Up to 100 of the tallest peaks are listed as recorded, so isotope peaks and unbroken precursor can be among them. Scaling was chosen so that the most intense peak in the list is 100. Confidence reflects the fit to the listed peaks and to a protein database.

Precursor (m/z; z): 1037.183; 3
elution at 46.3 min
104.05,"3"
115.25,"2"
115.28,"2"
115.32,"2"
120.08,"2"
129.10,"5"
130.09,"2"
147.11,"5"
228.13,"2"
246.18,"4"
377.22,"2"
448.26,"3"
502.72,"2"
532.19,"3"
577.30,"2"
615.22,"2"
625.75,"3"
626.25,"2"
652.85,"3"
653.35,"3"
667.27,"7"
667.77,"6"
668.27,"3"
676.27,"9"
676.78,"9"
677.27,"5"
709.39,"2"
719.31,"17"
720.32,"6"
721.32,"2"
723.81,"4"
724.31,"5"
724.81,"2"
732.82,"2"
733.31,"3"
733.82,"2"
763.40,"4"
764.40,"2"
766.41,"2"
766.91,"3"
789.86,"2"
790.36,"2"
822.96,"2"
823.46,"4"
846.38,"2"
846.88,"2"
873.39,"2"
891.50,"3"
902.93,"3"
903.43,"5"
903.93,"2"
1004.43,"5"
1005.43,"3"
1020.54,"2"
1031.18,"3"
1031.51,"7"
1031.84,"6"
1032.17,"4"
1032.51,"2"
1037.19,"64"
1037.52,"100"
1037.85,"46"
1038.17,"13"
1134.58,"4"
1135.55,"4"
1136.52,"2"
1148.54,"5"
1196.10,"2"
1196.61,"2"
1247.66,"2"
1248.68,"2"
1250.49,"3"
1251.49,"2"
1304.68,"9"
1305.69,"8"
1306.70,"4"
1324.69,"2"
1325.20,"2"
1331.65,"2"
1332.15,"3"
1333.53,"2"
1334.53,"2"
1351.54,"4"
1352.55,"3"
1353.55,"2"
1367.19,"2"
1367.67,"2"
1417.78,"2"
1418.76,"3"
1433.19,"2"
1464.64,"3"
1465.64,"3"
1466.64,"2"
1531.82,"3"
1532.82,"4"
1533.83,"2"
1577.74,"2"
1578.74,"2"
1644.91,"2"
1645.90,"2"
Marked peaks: 147.11 [y(1) +K], 246.18 [y(2) +V], 377.22 [y(3) +M], 448.26 [y(4) +A], 577.30 [y(5) +E], 763.40 [y(7) +SV], 891.50 [y(8) +K], 1020.54 [y(9) +E], 1134.58 [y(10) +N], 1247.66 [y(11) +L], 1304.68 [y(12) +G], 652.85 [y(12)^2], 1417.78 [y(13) +L], 709.39 [y(13)^2], 1531.82 [y(14) +N], 766.41 [y(14)^2], 1644.91 [y(15) +L], 822.96 [y(15)^2], 719.31 [b(7)], 873.39 [b(9) +PG], 1004.43 [b(10) +M], 502.72 [b(10)^2], 1250.49 [b(12) +MD], 625.75 [b(12)^2], 1351.54 [b(13) +T], 676.27 [b(13)^2], 1464.64 [b(14) +I], 732.82 [b(14)^2], 846.38 [b(16)^2 +LN], 902.93 [b(17)^2 +L], 129.10 [y(1)-H2O], 130.09 [y(1)-NH3], 1333.53 [b(13)-H2O], 667.27 [b(13)-H2O^2], 723.81 [b(14)-H2O^2], 724.31 [b(14)-NH3^2], 1031.18 [precursor-NH3^3], 228.13 [internal-LN], 532.19 [internal-PGMMD], 104.05 [imm(M)], 626.25 [b(12)^2 13C], 653.35 [y(12)^2 13C], 667.77 [b(13)-H2O^2 13C], 668.27 [b(13)-H2O^2 13C2], 676.78 [b(13)^2 13C], 677.27 [b(13)^2 13C2], 720.32 [b(7) 13C], 721.32 [b(7) 13C2], 724.81 [b(14)-NH3^2 13C], 733.31 [b(14)^2 13C], 733.82 [b(14)^2 13C2], 764.40 [y(7) 13C], 766.91 [y(14)^2 13C], 823.46 [y(15)^2 13C], 846.88 [b(16)^2 13C], 903.43 [b(17)^2 13C], 903.93 [b(17)^2 13C2], 1005.43 [b(10) 13C], 1031.51 [precursor-NH3^3 13C], 1031.84 [precursor-NH3^3 13C2], 1032.17 [precursor-NH3^3 13C3], 1251.49 [b(12) 13C], 1305.69 [y(12) 13C], 1306.70 [y(12) 13C2], 1334.53 [b(13)-H2O 13C], 1352.55 [b(13) 13C], 1353.55 [b(13) 13C2], 1465.64 [b(14) 13C], 1466.64 [b(14) 13C2], 1532.82 [y(14) 13C], 1533.83 [y(14) 13C2], 1645.90 [y(15) 13C]
Interpretation: SGARESMPGMMDTILNLGLNEKSVEAMVK isolated at M+1
Probability correct: 85%
Next best: SGARESMPGMMDTILN[Deamidated]LGLNEKSVEAMVK (prob. 5%)
Theoretical neutral mass: 3107.5123 Da
Organism: Akkermansia muciniphila
Precursor neutral mass: 3108.527 Da (M+1 peak)
Order not fixed by the main ion series: S1-M7, P8-G9, M11-D12, S23-V24

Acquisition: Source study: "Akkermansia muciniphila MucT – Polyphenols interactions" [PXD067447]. Taxonomy: Akkermansia muciniphila ATCC BAA-835. Recorded for this sample: strain: MucT (ATCC BAA-835); material: cells; medium: basal medium; treatment: vehicle control; time: 21 h. Protein cleavage by trypsin. The instrument in this experiment was Orbitrap Exploris 480; ions were fragmented by HCD.